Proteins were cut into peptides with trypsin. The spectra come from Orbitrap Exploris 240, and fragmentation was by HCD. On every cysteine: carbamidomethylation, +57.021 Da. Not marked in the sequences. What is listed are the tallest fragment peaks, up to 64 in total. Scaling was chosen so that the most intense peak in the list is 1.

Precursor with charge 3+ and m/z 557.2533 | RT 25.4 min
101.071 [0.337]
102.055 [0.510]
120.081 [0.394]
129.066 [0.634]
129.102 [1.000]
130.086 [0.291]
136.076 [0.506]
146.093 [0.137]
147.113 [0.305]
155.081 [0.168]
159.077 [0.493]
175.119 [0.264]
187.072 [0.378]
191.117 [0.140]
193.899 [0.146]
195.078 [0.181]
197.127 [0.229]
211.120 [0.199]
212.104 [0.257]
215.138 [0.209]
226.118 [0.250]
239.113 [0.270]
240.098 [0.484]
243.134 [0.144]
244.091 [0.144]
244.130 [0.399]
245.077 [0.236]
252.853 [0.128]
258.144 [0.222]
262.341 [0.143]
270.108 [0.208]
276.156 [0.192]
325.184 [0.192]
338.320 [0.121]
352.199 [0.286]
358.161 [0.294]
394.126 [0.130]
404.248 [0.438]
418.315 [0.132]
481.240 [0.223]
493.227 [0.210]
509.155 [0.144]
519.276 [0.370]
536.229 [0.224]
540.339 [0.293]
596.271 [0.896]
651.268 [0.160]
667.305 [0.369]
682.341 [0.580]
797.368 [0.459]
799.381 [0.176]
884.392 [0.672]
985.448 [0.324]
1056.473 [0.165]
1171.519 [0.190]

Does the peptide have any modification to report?
Nope.

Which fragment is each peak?
101.071 a1
102.055 imm. E
129.102 y1-H2O
130.086 y1-NH3
136.076 imm. Y
147.113 y1
159.077 internal DA-CO
187.072 internal DA
215.138 internal IE-CO
239.113 b2-H2O
240.098 b2-NH3
243.134 internal IE
244.130 internal DK
245.077 internal ED
258.144 y2-H2O
276.156 y2
352.199 b3-H2O
358.161 internal IED
394.126 internal DYD
404.248 y3
481.240 b4-H2O
493.227 y8++
519.276 y4
596.271 b5-H2O
667.305 b6-H2O
682.341 y5
797.368 y6
884.392 y7
985.448 y8
1056.473 y9
1171.519 y10

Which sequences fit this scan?
1) QQIEDATSDYDKEK (very likely, 90%)

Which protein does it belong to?
Chaperonin GroEL (groL, A0ABD4KMS5, Vibrio anguillarum), residues 351 to 364 (other genes whose proteins hold it: 1).

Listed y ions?
y1, y2, y3, y4, y5, y6, y7, y8, y9 and y10.

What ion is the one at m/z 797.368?
m/z: 797.368 | Ion: y6 | Description: the last 6 residues (DYDKEK), charge 1+

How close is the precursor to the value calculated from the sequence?
Using the theoretical m/z of 557.2566, one obtains an error of -5.9 ppm.